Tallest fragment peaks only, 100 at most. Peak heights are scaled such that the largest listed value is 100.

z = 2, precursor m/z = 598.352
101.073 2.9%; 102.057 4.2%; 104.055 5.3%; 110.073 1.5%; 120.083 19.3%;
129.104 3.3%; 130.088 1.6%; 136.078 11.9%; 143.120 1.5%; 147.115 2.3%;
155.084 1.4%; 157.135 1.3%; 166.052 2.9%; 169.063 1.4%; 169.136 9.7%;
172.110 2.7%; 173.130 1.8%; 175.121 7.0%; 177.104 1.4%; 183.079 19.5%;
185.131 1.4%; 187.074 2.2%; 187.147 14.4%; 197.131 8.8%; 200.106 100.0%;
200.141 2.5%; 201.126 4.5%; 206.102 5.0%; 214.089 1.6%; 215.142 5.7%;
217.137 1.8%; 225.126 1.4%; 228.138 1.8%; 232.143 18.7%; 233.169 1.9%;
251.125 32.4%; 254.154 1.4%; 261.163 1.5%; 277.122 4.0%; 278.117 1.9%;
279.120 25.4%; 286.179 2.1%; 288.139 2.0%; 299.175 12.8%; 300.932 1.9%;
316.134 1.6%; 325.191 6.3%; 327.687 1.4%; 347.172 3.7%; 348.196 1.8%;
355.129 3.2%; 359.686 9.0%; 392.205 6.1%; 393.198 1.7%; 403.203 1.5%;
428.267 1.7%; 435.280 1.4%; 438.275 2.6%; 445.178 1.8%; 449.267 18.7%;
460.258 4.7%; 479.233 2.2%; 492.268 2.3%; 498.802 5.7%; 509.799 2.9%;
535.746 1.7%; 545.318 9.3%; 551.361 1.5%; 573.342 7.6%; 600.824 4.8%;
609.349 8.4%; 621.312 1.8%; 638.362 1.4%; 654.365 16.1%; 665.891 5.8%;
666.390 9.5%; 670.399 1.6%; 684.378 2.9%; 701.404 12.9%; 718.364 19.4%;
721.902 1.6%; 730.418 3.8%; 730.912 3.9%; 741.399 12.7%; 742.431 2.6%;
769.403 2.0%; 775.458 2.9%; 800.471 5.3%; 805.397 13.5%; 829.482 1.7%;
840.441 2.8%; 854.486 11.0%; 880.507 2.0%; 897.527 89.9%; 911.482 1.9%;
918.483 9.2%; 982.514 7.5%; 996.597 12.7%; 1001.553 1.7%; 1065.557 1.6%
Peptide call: AQVPVQLIN(+0.98)GR
Certainty: secure
Molecular formula: C52H90N16O16 | Share of listed intensity explained: 51% | Backbone bonds with an ion: 9 of 10 | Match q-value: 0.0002 | Residues whose order the peaks leave open: A1-Q2
Marked peaks: imm(Q) (101.07), int. VP-CO (169.14), a2 (172.11), y1 (175.12), b2-NH3 (183.08), int. VP (197.13), b2 (200.11), int. QV-CO (200.14), int. QV (228.14), y2 (232.14), b3 (299.18), int. QVP (325.19), y3 (347.17), int. PVQL (438.28), y8 2+ (449.27), y4 (460.26), y9 2+ (498.80), int. PVQLI (551.36), y5 (573.34), int. PVQLIN(+0.98) (666.39), y6-NH3 (684.38), y6 (701.40), y7 (800.47), y8-NH3 (880.51), y8 (897.53), y9 (996.60)

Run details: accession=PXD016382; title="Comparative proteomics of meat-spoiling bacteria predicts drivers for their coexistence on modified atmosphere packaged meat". Sample conditions: material: bacterial cells; medium: meat simulation medium; time: exponential growth phase. Proteins were proteolysed with trypsin. Instrument and fragmentation method: Q Exactive HF-X, HCD.